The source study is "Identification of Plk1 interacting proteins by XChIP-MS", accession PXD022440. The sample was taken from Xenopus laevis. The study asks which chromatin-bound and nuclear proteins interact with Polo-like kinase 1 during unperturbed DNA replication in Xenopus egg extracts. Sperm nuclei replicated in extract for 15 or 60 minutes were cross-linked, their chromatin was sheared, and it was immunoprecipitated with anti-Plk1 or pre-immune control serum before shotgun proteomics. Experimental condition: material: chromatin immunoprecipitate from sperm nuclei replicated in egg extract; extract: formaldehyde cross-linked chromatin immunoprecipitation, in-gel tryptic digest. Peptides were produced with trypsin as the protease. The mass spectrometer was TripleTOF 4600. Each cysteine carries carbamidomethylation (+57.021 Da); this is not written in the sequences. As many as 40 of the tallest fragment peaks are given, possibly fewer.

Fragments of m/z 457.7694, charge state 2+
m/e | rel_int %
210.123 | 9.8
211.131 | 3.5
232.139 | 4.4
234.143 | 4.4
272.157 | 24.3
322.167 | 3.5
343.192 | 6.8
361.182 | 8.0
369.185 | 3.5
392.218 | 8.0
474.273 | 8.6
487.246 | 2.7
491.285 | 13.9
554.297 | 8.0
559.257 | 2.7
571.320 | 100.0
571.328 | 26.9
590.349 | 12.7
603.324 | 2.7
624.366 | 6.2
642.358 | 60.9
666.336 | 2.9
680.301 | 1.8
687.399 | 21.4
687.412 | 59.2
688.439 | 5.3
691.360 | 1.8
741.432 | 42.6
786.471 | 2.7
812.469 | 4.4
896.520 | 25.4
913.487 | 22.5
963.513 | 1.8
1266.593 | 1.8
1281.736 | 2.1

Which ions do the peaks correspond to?
687.399	y7
491.285	y5
590.349	y6
210.123	b2-H2O
392.218	y4
624.366	b6
234.143	y2
786.471	y8

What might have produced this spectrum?
QVPVVTGSK
Probability correct: 99%